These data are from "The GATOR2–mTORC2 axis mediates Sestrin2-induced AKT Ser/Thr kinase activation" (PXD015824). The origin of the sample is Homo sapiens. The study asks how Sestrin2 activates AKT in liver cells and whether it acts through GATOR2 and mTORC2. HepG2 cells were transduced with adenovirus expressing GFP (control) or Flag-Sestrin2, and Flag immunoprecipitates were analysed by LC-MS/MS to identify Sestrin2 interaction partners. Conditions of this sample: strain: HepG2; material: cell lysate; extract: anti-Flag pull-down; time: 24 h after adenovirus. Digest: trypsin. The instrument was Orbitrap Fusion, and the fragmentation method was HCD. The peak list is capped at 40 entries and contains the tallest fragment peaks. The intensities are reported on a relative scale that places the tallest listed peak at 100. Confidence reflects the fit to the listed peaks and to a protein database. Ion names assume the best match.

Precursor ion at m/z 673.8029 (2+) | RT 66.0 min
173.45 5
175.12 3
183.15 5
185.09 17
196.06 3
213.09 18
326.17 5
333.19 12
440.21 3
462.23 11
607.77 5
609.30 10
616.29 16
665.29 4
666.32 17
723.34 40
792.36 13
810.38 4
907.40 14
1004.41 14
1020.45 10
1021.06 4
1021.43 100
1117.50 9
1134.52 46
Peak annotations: y1 175.12, y3 333.19, y4 462.23, y5 609.30, y6 666.32, y7 723.34, y8 810.38, y9 907.40, y10 1021.43, y11 1134.52, y12²⁺ 616.29, b2 213.09, b3 326.17, b4 440.21, y8-H2O 792.36, y10-NH3 1004.41, y11-NH3 1117.50, y12-NH3²⁺ 607.77, a2 185.09, p-NH3²⁺ 665.29
Proposed sequence: DPLNN(-nh3)SGGFESAR
Match probability: 85%
Alternative assignments: another sequence or form (confidence 15%)
Modifications: ammonia loss on N5 | Elemental formula: C56H83N17O22 | Theoretical neutral mass: 1345.5899 Da | Precursor mass error: +1.0 ppm | Cleavages seen: 11 of 12 | Protein's organism: Homo sapiens | Stretches of unproven order: S11-A12